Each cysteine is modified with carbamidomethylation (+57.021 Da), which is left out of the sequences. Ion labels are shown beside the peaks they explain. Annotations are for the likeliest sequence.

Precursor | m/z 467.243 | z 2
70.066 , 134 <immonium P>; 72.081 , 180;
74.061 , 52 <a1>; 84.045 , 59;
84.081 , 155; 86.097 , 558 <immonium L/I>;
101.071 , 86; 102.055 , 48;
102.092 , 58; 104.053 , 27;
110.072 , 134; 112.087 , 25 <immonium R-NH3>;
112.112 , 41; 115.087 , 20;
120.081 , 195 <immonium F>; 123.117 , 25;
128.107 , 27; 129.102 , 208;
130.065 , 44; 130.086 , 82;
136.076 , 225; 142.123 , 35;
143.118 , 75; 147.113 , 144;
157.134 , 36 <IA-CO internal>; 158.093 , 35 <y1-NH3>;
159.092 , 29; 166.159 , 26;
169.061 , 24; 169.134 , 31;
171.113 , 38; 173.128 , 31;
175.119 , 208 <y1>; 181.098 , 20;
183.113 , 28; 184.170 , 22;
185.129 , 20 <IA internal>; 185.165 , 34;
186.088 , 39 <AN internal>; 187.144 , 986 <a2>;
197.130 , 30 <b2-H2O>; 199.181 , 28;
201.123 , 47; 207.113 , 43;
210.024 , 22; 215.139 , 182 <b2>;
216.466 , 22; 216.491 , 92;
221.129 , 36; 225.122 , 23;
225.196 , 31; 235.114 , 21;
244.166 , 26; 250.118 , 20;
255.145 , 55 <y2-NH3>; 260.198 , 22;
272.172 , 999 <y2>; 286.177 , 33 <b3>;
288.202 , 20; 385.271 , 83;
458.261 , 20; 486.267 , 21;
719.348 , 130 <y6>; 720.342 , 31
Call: TIANFDPR (strong)
PTMs: none
Chemical formula: C41H64N12O13
Theoretical neutral mass: 932.4716 Da
Explained intensity: 59%
Backbone bonds with an ion: 4 of 7
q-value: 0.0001
Source protein: Ephrin type-A receptor 1 (Epha1, Q60750)

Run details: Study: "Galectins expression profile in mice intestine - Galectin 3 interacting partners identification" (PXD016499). The sample was sourced from Mus musculus. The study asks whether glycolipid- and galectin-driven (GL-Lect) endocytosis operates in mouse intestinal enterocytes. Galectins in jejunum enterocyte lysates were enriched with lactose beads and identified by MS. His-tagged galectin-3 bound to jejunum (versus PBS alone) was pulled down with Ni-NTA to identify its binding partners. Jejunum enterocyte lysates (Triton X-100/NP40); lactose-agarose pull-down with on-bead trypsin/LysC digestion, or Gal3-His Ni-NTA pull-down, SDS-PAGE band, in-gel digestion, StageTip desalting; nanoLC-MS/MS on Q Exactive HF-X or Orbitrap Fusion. Sample details: strain: C57BL/6; material: jejunum enterocytes. The peptides result from digestion with trypsin. Fragmentation = HCD.